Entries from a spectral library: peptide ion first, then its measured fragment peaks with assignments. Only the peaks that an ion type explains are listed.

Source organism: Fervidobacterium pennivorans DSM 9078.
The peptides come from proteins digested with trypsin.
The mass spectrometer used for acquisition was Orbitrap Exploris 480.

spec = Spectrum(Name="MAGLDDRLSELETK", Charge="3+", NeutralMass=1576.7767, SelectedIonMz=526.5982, m_z=np.array([129.10,130.09,147.11,175.09,203.08,230.15,248.16,260.11,359.19,377.20,490.28,545.79,603.30,659.86,679.35,688.35,706.36,723.88]), intensity=np.array([837,370,772,999,332,183,998,150,73,72,79,337,135,88,104,732,88,798]), ann=["y(1)-H2O","y(1)-NH3","y(1)","a(2)","b(2)","y(2)-H2O","y(2)","b(3)","y(3)-H2O","y(3)","y(4)","y(9)++","y(10)++","y(11)++","y(12)-H2O++","y(12)++","y(6)","y(13)++"])
Certainty: 0.99

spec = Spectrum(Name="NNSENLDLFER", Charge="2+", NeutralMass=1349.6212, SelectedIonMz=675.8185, m_z=np.array([120.08,175.12,184.07,201.12,202.08,212.07,228.13,229.09,229.12,298.11,299.10,451.23,564.32,679.34,792.43,906.46,1035.51,1122.54]), intensity=np.array([605,689,433,139,195,486,197,840,173,142,168,296,621,780,386,999,578,875]), ann=["imm(F)","y(1)","internal NS-H2O","internal LD-CO","internal NS","b(2)-NH3","internal NL","b(2)","internal LD","b(3)-H2O","b(3)-NH3","y(3)","y(4)","y(5)","y(6)","y(7)","y(8)","y(9)"])
Certainty: 0.99

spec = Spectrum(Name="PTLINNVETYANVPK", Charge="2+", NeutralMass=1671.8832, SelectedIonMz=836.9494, m_z=np.array([129.10,130.09,136.08,147.11,169.13,171.11,181.10,186.12,187.14,197.13,199.11,199.18,214.12,215.14,226.15,227.18,228.14,229.09,244.17,294.18,312.19,328.16,342.18,343.23,349.15,397.28,425.28,441.25,450.20,457.28,522.29,528.32,539.32,636.34,653.36,691.38,735.40,752.43,792.43,881.47,903.45,904.44,921.47,964.51,982.52,1020.53,1117.56,1118.56,1134.57,1216.61,1231.60,1248.62,1330.66,1344.67,1361.70,1412.71,1429.72,1474.80]), intensity=np.array([196,51,187,172,78,216,464,25,47,52,423,84,27,80,136,39,29,72,999,523,559,43,39,82,35,164,133,48,29,98,43,98,73,64,79,71,46,97,133,50,30,30,328,81,54,154,46,59,139,29,94,376,42,33,160,28,37,66]), ann=["y(1)-H2O","y(1)-NH3","imm(Y)","y(1)","internal VP-CO","a(2)","b(2)-H2O","internal NV-CO","internal TL-CO","internal VP","b(2)","internal LI-CO","internal NV","internal TL","y(2)-H2O","internal LI","internal IN","internal NN","y(2)","b(3)-H2O","b(3)","internal NNV","internal INN","y(3)","internal YAN","a(4)","b(4)","internal INNV","internal TYAN","y(4)","b(5)-NH3","y(5)","b(5)","b(6)-NH3","b(6)","y(6)","b(7)-NH3","b(7)","y(7)","b(8)","y(8)-H2O","y(8)-NH3","y(8)","b(9)-H2O","b(9)","y(9)","y(10)-NH3","y(10)-NH3 iso1","y(10)","b(11)","y(11)-NH3","y(11)","b(12)","y(12)-NH3","y(12)","b(13)-NH3","b(13)","y(13)"])
Certainty: 0.99

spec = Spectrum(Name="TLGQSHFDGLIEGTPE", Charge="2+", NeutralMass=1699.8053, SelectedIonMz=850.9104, m_z=np.array([120.08,187.14,215.14,245.11,346.16,385.17,771.38,842.38,886.41,943.42,1028.52,1038.50,1056.51,1169.59,1298.64,1355.66,1438.69,1456.71]), intensity=np.array([73,34,23,999,26,25,41,35,65,45,37,44,205,113,72,45,71,77]), ann=["imm(F)","a(2)","b(2)","y(2)","y(3)","y(4)-H2O","b(7)","parent-NH3++","b(8)","b(9)","a(10)","b(10)-H2O","b(10)","b(11)","b(12)","b(13)","b(14)-H2O","b(14)"])
Certainty: 0.99

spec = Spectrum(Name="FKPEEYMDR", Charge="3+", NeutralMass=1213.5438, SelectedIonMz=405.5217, m_z=np.array([120.08,136.08,158.09,175.12,259.15,273.12,276.17,290.15,356.15,421.19,470.20,484.25,534.25,584.25,614.29,631.32,695.28,713.29,842.34,939.39]), intensity=np.array([848,999,70,477,28,67,41,197,145,390,31,37,31,206,26,27,51,67,48,55]), ann=["imm(F)","imm(Y)","y(1)-NH3","y(1)","b(2)-NH3","y(2)-NH3","b(2)","y(2)","internal PEE","y(3)","y(7)++","b(4)-H2O","y(8)++","y(4)","b(5)-NH3","b(5)","y(5)-H2O","y(5)","y(6)","y(7)"])
Certainty: 0.99